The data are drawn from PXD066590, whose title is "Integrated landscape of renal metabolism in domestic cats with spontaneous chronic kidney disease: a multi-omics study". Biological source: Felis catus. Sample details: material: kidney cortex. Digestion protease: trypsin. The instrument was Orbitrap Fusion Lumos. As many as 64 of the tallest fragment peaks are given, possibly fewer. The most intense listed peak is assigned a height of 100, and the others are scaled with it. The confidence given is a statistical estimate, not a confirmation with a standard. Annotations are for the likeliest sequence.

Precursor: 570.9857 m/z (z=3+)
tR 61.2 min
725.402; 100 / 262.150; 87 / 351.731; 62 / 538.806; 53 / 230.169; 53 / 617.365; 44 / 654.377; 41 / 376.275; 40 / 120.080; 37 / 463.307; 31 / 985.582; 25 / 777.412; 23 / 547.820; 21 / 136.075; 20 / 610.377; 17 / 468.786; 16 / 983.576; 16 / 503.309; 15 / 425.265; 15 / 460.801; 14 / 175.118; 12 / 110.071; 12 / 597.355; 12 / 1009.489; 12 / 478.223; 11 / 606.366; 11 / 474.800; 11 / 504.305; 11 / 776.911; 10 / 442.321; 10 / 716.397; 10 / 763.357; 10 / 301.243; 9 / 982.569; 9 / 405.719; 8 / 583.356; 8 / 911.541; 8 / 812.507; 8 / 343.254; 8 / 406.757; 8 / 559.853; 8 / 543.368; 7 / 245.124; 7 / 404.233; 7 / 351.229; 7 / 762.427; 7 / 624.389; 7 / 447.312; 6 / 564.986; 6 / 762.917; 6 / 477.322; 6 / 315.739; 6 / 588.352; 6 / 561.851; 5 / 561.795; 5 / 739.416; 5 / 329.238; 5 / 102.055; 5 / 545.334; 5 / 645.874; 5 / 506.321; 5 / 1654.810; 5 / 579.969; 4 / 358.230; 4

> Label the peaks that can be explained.
mz,ion
175.118,y1
262.150,y2
478.223,y4
763.357,y7
1009.489,y9
351.731,b2²⁺
425.265,b3²⁺
474.800,b4²⁺
503.309,b5²⁺
559.853,b6²⁺
617.365,b7²⁺
725.402,b9²⁺
245.124,y2-NH3
716.397,b9-H2O²⁺
564.986,parent-H2O³⁺
120.080,immonium F
230.169,whole tag

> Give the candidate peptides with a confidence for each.
1) (tmt)-K(tmt)DFVGLDTDSR [confident, 99%]